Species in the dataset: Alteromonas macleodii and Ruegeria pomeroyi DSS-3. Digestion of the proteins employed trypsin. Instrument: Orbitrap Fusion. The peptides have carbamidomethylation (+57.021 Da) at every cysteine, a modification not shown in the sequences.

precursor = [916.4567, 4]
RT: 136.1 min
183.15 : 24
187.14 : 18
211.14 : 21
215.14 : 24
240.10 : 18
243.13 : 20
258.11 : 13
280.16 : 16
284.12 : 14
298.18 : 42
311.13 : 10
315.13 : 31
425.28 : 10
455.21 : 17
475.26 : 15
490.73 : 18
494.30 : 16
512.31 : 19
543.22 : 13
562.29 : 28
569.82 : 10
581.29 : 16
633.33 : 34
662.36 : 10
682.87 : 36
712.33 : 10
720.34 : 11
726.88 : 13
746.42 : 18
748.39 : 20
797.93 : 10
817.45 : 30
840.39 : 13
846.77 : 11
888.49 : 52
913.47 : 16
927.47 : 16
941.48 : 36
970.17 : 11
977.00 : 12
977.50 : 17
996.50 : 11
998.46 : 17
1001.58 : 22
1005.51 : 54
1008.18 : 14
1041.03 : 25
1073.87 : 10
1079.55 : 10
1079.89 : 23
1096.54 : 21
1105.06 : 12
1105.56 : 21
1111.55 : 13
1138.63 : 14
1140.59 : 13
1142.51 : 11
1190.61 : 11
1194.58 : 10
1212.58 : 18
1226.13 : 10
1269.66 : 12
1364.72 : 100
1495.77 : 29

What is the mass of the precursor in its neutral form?
The m/z less the proton mass (1.00728), all multiplied by 4, is 3661.798 Da.

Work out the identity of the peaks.
1364.72  y14
1005.51  y21++
888.49  y10
298.18  int PLS
941.48  y19++
682.87  y14++
633.33  y7
817.45  y9
1495.77  y15
562.29  y6
1041.03  y22++
215.14  b2
183.15  int PL-CO
1001.58  y11
1105.56  y23++ iso1
211.14  int PL
1096.54  y23-NH3++
748.39  y15++
243.13  int LE
512.31  b5
746.42  y8
187.14  a2
240.10  int EQ-H2O
1212.58  b12
977.50  y20++ iso1
581.29  int PLSPAD
494.30  b5-H2O
280.16  int PLS-H2O
475.26  y5
1138.63  y12
284.12  int PAD
258.11  int EQ
543.22  int PADMQ
977.00  y20++
1105.06  y23++
996.50  y21-H2O++
569.82  y12++
1194.58  b12-H2O
1226.13  y25++
425.28  b4
797.93  y16++

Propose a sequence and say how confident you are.
LTPLSPADMQSALEQAGAGTEVMPEHLAALASGSVGR
Est. probability: 99%

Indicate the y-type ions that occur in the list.
y5, y6, y7, y8, y9, y10, y11, y12, y14, y15, y16, y19, y20, y21, y22, y23 and y25.